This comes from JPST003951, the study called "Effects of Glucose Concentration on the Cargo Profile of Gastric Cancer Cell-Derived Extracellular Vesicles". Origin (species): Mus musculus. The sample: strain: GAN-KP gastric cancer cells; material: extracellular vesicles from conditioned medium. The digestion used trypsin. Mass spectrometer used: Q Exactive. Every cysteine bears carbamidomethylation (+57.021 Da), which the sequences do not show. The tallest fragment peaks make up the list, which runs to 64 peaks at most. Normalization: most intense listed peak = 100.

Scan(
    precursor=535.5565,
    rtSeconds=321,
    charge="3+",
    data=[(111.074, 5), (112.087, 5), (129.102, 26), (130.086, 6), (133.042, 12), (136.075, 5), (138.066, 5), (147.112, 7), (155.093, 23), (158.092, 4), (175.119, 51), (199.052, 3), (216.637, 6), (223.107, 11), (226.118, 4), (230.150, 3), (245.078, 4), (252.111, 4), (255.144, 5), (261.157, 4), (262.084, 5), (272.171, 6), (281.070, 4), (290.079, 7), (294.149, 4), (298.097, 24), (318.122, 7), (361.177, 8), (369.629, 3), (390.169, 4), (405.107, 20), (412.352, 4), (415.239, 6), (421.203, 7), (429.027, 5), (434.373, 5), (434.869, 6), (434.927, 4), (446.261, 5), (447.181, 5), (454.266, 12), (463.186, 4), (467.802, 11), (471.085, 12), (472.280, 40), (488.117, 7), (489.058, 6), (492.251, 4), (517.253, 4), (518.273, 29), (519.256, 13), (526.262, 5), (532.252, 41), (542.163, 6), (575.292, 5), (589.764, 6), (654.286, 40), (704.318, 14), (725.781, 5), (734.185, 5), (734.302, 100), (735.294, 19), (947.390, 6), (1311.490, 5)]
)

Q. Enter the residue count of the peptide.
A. 12 residues.

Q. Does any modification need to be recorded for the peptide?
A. None to report.

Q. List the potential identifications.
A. HCEDVNECETRR
How sure: 99%

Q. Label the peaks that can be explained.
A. 112.09 -> imm R-NH3; 133.04 -> imm C(cam); 158.09 -> y1-NH3; 175.12 -> y1; 216.64 -> y3 2+; 245.08 -> int ED; 262.08 -> int CE-CO; 290.08 -> int CE; 298.10 -> b2; 361.18 -> y5 2+; 369.63 -> b6-NH3 2+; 405.11 -> int CED; 415.24 -> y3-NH3; 532.25 -> y8 2+; 542.16 -> b4; 589.76 -> y9 2+; 654.29 -> y10 2+; 704.32 -> y5-NH3; 725.78 -> y11-NH3 2+; 734.30 -> y11 2+

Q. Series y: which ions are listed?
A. y1, y3, y5, y8, y9, y10 and y11.